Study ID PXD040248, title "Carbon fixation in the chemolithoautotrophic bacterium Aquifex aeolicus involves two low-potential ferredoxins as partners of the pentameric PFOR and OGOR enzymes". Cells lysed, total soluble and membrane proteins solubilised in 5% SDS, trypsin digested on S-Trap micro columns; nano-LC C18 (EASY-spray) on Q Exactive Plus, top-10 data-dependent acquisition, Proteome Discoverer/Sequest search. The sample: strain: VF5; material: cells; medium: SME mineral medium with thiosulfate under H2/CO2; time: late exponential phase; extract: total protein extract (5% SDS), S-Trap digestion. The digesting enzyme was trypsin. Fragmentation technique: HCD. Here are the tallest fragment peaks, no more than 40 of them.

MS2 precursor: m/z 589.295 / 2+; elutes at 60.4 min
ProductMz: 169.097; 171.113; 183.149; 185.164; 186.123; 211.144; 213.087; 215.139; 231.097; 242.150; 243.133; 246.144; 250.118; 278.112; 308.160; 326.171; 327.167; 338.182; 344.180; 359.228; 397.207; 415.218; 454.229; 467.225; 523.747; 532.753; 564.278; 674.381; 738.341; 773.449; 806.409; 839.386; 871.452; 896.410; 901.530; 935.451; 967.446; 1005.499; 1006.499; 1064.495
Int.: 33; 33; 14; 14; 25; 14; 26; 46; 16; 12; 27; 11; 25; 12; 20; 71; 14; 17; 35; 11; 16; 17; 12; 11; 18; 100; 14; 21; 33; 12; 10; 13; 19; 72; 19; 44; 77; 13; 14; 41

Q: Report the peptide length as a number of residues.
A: The peptide is 11 residues long.

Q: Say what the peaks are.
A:
  532.753 y10++
  967.446 y9
  896.410 y8
  1064.495 y10
  738.341 y6
  523.747 y10-H2O++
  338.182 y2
  211.144 b2
  327.167 PAGT internal
  183.149 a2
  839.386 y7
  467.225 y3

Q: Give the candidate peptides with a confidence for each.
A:
- IPAGTGVDEYR: near certain